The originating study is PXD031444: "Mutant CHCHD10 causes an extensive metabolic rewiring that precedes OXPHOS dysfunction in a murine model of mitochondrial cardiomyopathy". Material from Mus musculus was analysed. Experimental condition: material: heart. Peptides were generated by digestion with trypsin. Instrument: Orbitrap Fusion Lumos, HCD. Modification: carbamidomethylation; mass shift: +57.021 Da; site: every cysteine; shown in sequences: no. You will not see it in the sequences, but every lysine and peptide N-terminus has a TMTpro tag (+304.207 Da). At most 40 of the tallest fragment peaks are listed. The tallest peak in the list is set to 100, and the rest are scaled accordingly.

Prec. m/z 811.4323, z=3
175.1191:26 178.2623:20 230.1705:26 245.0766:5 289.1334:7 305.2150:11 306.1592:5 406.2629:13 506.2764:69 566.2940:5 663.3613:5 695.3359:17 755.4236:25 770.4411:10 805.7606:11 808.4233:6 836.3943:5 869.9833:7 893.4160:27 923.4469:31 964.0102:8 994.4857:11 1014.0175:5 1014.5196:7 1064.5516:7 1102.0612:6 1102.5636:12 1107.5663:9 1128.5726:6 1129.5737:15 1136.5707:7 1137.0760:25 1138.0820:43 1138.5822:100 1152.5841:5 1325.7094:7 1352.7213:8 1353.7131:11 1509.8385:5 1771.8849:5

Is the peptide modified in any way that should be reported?
No, none.

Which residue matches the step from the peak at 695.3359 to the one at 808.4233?
The gap comes to 113.0874. The residue that fits is leucine or isoleucine (L/I), residue mass 113.0841.

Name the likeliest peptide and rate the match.
TCEIDALKGTNDSLMR 99%

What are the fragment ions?
- y1, 175.1191
- y2-NH3, 289.1334
- tag ion, 305.2150
- y2, 306.1592
- b1, 406.2629
- y4, 506.2764
- b2, 566.2940
- y9 2+, 663.3613
- b3, 695.3359
- y11 2+, 755.4236
- b8 2+, 770.4411
- prec-NH3 3+, 805.7606
- b4, 808.4233
- y7, 836.3943
- y8, 893.4160
- b5, 923.4469
- b12 2+, 964.0102
- b6, 994.4857
- y15 2+, 1014.0175
- y15 2+ M+1, 1014.5196
- b7, 1107.5663
- y9, 1325.7094
- y11, 1509.8385

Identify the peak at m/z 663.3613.
Peak m/z 663.3613 -> y9 2+: the last 9 residues (KGTNDSLMR), charge 2+.

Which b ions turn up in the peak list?
b1, b2, b3, b4, b5, b6, b7, b8 and b12.

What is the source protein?
Desmin (Des, P31001), residues 331 to 346.

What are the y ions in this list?
y1, y2, y4, y7, y8, y9, y11 and y15.